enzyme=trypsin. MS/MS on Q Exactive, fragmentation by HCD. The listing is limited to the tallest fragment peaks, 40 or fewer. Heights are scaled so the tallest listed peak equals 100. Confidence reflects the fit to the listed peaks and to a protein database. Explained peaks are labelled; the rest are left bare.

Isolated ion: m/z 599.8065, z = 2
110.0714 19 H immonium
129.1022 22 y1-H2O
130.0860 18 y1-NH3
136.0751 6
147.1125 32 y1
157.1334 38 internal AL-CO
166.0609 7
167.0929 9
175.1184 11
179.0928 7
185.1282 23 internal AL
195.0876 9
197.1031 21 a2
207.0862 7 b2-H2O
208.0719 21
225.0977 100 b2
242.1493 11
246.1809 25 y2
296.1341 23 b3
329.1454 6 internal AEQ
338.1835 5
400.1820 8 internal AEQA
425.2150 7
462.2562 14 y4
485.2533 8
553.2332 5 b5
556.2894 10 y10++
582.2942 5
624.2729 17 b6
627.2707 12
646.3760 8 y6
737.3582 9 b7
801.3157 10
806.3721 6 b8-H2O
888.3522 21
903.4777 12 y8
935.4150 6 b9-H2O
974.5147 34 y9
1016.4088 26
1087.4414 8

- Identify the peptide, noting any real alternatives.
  {"SHAEQALSEVK": "99%"}

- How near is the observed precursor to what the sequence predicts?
  Error -0.4 ppm vs. calculated m/z 599.8068.

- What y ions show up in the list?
  y1, y2, y4, y6, y8, y9 and y10.

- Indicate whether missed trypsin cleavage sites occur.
  Zero.

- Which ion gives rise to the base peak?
  The peak at m/z 225.0977 is b2: the first 2 residues (SH), charge 1+.